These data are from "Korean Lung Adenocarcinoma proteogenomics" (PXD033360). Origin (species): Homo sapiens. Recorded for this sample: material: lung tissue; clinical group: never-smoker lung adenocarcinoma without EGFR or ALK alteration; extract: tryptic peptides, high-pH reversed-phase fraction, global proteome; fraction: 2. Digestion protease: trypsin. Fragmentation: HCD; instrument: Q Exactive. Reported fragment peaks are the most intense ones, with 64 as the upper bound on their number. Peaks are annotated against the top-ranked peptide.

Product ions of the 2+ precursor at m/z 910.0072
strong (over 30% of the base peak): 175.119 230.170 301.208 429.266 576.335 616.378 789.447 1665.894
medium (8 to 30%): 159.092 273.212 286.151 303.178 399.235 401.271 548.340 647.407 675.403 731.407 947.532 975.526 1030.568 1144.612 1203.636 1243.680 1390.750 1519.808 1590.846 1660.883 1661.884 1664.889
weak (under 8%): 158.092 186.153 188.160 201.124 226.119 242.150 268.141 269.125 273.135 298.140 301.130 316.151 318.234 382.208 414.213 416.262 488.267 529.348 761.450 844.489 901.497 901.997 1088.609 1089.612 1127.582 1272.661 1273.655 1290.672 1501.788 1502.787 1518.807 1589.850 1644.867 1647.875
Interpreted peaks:
ion	m/z
y1 +R	175.119
y2 +Q	303.178
y3 +I	416.262
y4 +I	529.348
y5 +S	616.378
y6 +D	731.407
y7 +I	844.489
y8 +W	1030.568
y9 +N	1144.612
y10 +V	1243.680
y11 +F	1390.750
y12 +Q	1518.807
b1 +(+229.16)-A	301.208
b2 +Q	429.266
b3 +F	576.335
b4 +V	675.403
b5 +N	789.447
b6 +W	975.526
b7 +I	1088.609
b8 +D	1203.636
b9 +S	1290.672
y1-NH3	158.092
y2-NH3	286.151
y3-NH3	399.235
y9-NH3	1127.582
y12-NH3	1501.788
b9-H2O	1272.661
a1	273.212
a2	401.271
a3	548.340
a4	647.407
a5	761.450
a6	947.532
p-NH3 2+	901.497
int(SI)	201.124
int(IQ)	242.150
int(NW-CO)	273.135
int(IDS-H2O)	298.140
int(NW)	301.130
int(IDS)	316.151
int(NWI)	414.213
Imm-W	159.092
tag ion	230.170
p-NH3 2+ isotope	901.997
b7 isotope	1089.612
b9-H2O isotope	1273.655
y12-NH3 isotope	1502.787
y12 isotope	1519.808
Shortlist:
#1 (+229.16)-AQFVNWIDSIIQR | 0.99
Modified residues: a TMT 6/10/11-plex tag on the N-terminus
Formula: C81[13C]4H132N21[15N]O22
Calculated monoisotopic mass: 1817.9991 Da
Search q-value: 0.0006
Source protein: Neutrophil elastase (ELANE, P08246)
Location: 236-248
Protein's organism: Homo sapiens